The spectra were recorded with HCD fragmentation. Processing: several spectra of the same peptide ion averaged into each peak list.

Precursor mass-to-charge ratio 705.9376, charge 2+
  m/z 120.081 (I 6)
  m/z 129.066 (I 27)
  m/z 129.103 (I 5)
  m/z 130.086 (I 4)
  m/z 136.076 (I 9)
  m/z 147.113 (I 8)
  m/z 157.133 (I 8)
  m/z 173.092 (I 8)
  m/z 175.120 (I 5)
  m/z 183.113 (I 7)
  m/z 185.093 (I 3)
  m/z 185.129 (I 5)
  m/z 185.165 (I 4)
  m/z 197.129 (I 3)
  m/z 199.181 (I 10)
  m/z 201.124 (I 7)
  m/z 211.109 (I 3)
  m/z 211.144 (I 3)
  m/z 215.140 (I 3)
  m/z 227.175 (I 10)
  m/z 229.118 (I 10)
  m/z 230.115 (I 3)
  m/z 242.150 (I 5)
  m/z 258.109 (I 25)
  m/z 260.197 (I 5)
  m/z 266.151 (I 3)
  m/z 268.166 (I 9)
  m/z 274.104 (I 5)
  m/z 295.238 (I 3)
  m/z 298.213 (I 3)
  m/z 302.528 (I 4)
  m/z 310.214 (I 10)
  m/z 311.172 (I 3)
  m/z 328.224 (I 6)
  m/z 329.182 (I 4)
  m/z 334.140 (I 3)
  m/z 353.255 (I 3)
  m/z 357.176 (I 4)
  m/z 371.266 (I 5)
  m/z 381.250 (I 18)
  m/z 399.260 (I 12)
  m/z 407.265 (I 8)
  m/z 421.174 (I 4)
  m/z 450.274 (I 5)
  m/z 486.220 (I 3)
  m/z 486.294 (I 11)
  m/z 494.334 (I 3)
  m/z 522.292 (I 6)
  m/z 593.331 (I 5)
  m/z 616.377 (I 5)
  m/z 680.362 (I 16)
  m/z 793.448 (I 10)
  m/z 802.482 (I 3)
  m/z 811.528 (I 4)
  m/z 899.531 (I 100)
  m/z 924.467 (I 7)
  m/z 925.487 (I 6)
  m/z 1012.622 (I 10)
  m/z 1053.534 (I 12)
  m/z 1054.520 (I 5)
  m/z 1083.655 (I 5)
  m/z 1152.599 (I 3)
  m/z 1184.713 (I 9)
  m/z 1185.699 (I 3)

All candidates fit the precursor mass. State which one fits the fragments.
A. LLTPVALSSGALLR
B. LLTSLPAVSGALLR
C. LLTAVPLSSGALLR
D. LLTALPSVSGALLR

Option D, LLTALPSVSGALLR.

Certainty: near certain, 99%
Peak identities: 175.120 (y1 +R), 616.377 (y6), 802.482 (y8 +SV), 899.531 (y9 +P), 450.274 (y9²⁺), 1012.622 (y10 +L), 1083.655 (y11 +A), 1184.713 (y12 +T), 227.175 (b2 +LL), 328.224 (b3 +T), 399.260 (b4 +A), 310.214 (b3-H2O), 381.250 (b4-H2O), 494.334 (b5-H2O), 199.181 (a2), 371.266 (a4), 129.066 (int(GA)), 157.133 (int(AL-CO)), 173.092 (int(TA)), 185.093 (int(PS)), 185.129 (int(AL)), 197.129 (int(LT-H2O)), 211.144 (int(LP)), 215.140 (int(LT)), 242.150 (int(GAL)), 298.213 (int(ALL)), 329.182 (int(SGAL)), 1185.699 (y12 iso1)